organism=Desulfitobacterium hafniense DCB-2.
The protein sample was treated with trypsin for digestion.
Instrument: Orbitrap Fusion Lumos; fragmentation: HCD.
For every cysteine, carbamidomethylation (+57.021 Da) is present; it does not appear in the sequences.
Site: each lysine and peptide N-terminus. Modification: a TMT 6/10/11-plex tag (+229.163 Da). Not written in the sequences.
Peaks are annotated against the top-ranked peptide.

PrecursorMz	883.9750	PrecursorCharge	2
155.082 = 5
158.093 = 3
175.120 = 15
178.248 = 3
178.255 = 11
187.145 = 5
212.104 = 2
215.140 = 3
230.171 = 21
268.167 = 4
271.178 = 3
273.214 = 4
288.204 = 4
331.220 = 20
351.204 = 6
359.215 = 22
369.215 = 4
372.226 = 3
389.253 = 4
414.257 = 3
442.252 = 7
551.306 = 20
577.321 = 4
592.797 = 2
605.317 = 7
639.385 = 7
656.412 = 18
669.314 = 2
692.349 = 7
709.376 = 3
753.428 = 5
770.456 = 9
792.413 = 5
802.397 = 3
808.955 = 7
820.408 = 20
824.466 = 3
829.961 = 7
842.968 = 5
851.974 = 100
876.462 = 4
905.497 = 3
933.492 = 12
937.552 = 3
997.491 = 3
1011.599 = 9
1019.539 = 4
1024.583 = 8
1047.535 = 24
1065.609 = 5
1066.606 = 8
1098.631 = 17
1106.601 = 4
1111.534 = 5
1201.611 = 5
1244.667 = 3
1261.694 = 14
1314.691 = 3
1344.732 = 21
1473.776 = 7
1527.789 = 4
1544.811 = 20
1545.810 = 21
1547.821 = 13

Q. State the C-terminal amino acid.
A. R, that is, arginine.

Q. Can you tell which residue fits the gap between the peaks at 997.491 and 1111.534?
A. Delta = 114.043; match: asparagine (N) (residue mass 114.043).

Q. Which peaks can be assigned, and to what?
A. 158.093 = y1-NH3, 175.120 = y1, 230.171 = tag ion, 268.167 = internal-PGI, 271.178 = y2-NH3, 288.204 = y2, 331.220 = a1, 359.215 = b1, 369.215 = internal-PGIT, 372.226 = y3-NH3, 389.253 = y3, 442.252 = b2-CH4SO, 605.317 = b3-CH4SO, 639.385 = y6-NH3, 656.412 = y6, 669.314 = b3, 692.349 = b4-CH4SO, 753.428 = y7-NH3, 770.456 = y7, 820.408 = b5-CH4SO, 851.974 = precursor-CH4SO++, 933.492 = b6-CH4SO, 997.491 = b6, 1011.599 = y9, 1047.535 = b7-CH4SO, 1098.631 = y10, 1111.534 = b7, 1201.611 = b9-CH4SO, 1244.667 = y11-NH3, 1261.694 = y11, 1314.691 = b10-CH4SO, 1344.732 = y12-CH4SO

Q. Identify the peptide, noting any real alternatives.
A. EM(ox)YSQLNPGITIR
Certainty: 99%

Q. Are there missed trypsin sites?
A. It has none.

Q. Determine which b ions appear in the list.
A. b1, b3, b6 and b7.

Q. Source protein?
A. CoA-substrate-specific enzyme activase (Dhaf_2933, B8FYN3), residues 364 to 376.